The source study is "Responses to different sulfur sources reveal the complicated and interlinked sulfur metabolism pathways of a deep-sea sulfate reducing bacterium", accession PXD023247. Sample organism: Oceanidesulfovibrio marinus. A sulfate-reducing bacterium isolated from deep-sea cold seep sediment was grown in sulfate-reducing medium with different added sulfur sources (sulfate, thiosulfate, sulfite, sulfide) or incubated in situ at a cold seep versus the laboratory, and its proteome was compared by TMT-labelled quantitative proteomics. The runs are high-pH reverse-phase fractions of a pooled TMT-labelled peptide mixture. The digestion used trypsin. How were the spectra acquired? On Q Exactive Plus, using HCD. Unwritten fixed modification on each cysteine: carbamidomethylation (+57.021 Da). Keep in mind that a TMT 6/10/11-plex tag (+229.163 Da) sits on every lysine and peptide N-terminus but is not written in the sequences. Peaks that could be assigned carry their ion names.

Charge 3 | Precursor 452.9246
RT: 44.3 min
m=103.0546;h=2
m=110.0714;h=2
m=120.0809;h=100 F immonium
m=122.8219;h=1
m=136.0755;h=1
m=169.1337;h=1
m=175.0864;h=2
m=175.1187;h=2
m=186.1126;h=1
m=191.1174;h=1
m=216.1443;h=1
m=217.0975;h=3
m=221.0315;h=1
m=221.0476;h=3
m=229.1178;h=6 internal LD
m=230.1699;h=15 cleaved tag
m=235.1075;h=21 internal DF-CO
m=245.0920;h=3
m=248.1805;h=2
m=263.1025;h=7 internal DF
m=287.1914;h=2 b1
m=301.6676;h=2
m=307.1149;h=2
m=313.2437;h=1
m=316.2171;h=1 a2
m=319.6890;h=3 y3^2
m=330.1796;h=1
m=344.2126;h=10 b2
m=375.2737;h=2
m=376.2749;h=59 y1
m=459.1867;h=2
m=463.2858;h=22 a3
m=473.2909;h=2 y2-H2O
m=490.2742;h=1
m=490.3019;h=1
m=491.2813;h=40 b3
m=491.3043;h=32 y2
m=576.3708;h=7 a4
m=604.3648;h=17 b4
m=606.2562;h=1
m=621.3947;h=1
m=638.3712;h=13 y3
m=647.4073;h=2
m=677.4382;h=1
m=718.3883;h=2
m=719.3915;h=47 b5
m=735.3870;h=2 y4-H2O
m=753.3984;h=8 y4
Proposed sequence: GGFLDFDK
Estimated probability: 0.99
Mass error: +2.1 ppm
Matched intensity: 90%
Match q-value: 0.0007
Source protein: Large ribosomal subunit protein uL1 (rplA, A0A6P1ZIH1)